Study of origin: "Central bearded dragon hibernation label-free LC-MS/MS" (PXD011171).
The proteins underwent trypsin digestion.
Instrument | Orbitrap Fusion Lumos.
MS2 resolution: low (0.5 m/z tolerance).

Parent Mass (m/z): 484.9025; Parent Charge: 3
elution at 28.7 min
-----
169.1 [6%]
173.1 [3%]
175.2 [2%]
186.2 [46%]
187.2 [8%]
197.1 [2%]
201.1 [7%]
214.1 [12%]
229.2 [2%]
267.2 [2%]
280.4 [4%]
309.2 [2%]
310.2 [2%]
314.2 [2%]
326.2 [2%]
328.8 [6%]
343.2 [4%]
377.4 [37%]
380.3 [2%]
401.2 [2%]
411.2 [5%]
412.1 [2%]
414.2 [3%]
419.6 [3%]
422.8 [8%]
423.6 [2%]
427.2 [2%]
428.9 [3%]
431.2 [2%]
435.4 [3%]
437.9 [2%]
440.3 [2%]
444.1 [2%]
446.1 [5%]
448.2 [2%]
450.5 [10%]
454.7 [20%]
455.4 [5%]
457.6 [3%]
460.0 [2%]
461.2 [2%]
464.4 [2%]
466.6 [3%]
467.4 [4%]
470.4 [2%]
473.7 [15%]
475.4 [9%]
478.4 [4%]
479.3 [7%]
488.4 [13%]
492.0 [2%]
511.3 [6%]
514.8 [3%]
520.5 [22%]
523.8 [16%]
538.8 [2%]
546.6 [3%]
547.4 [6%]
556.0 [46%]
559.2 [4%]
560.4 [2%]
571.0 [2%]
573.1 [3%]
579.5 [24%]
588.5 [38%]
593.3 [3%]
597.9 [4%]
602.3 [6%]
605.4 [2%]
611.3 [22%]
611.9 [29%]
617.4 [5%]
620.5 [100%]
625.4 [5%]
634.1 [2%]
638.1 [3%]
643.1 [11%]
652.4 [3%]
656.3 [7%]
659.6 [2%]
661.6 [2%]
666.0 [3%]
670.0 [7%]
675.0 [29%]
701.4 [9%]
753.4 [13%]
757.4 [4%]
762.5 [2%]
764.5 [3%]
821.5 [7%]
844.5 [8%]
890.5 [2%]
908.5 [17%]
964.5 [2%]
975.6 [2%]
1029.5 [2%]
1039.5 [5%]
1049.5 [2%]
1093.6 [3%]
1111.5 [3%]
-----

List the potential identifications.
NVEAMSGM[Oxidation]EGRKK - 99%

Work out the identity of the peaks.
488.4 y4, 617.4 y5 +E, 764.5 y6 +M[Oxidation], 821.5 y7 +G, 411.2 y7++, 908.5 y8 +S, 454.7 y8++, 1039.5 y9 +M, 520.5 y9++, 556.0 y10++ +A, 620.5 y11++ +E, 670.0 y12++ +V, 214.1 b2 +NV, 343.2 b3 +E, 611.3 y11-H2O++, 186.2 a2

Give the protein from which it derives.
Troponin I, slow skeletal muscle (TNNI1, A0ABM5G6G3), residues 143 to 155.

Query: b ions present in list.
b2 and b3.

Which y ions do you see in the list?
y4, y5, y6, y7, y8, y9, y10, y11 and y12.